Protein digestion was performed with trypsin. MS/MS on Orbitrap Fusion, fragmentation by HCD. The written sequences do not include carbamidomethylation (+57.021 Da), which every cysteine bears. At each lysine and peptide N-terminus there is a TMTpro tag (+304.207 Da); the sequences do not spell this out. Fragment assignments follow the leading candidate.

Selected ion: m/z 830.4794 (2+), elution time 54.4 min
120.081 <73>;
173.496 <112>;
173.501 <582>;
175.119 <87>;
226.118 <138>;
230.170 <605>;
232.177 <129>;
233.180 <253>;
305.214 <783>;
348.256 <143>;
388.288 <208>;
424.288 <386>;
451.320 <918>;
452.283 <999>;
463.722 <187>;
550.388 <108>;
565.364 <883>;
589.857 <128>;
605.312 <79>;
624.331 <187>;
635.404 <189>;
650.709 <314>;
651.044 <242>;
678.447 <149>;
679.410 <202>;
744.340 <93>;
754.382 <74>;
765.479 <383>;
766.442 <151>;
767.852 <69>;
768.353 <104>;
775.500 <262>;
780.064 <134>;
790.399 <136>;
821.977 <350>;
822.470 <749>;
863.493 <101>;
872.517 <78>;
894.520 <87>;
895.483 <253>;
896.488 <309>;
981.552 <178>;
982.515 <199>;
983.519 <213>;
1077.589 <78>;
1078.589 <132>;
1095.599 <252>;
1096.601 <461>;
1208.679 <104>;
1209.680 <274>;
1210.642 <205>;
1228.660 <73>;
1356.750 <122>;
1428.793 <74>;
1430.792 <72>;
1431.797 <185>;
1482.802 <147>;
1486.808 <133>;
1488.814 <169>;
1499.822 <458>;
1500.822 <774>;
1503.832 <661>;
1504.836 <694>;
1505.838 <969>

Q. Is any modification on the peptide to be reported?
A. No, nothing to report.

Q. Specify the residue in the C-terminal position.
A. K (lysine).

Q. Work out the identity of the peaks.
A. y1 +K = 451.320, y3 +IN = 678.447, y4 +S = 765.479, y5 +E = 894.520, y6 +S = 981.552, y8 +LN = 1208.679, b1 +F = 452.283, b2 +L = 565.364, b3 +N = 679.410, b4 +S = 766.442, b5 +E = 895.483, b6 +S = 982.515, b7 +I = 1095.599, b7-18 = 1077.589, a1 = 424.288, immonium F = 120.081, whole tag = 305.214, b6 13C = 983.519

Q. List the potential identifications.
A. FLNSESINK
How sure: 99%

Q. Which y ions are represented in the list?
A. y1, y3, y4, y5, y6 and y8.